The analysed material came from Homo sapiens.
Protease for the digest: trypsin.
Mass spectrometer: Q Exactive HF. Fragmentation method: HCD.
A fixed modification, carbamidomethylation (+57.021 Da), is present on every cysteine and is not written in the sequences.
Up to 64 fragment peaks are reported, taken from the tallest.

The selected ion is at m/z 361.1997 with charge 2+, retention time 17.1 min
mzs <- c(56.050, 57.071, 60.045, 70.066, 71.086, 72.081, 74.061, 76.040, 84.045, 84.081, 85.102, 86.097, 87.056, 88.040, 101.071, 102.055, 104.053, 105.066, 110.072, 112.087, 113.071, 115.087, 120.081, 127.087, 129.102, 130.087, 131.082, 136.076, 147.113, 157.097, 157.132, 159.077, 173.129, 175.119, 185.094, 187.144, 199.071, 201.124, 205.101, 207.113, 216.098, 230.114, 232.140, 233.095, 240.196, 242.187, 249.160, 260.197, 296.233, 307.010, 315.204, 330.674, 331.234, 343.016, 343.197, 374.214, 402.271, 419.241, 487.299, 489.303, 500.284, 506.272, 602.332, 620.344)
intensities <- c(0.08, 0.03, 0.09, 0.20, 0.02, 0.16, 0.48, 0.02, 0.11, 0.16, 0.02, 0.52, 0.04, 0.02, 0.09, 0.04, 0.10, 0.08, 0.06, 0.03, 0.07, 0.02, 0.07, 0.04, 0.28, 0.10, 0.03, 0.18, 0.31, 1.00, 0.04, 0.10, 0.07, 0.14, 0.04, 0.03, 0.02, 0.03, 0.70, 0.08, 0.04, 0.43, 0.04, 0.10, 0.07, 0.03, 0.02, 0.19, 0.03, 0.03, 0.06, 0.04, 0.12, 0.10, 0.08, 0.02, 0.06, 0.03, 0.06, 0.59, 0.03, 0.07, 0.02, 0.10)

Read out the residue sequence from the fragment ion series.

For the precursor at m/z 361.1997 in charge state 2+, the neutral mass is 720.385 Da.

y fragments, read from the C-terminus, starting with one water and one proton (19.018):
y1 147.113: +128.095 = K
y2 260.197: +113.084 = L/I
y3 331.234: +71.037 = A
y4 402.271: +71.037 = A
y5 489.303: +87.032 = S
y6 620.344: +131.041 = M
Spacing between the final y ion and MH+: 101.05 = T

TMSAALK is the matched peptide, and its calculated mass is 720.384 Da. Note that the steps do not separate L from I.

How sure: 99%
Peak annotations:
* 147.113 = y1
* 260.197 = y2
* 331.234 = y3
* 402.271 = y4
* 489.303 = y5
* 620.344 = y6
* 233.095 = b2
* 129.102 = y1-18
* 130.087 = y1-17
* 242.187 = y2-18
* 602.332 = y6-18
* 74.061 = a1
* 205.101 = a2
* 131.082 = SA-28 internal
* 159.077 = SA internal
* 230.114 = SAA internal
* 343.197 = SAAL internal
* 60.045 = immonium S
* 84.081 = immonium K-17
* 86.097 = immonium L/I
* 104.053 = immonium M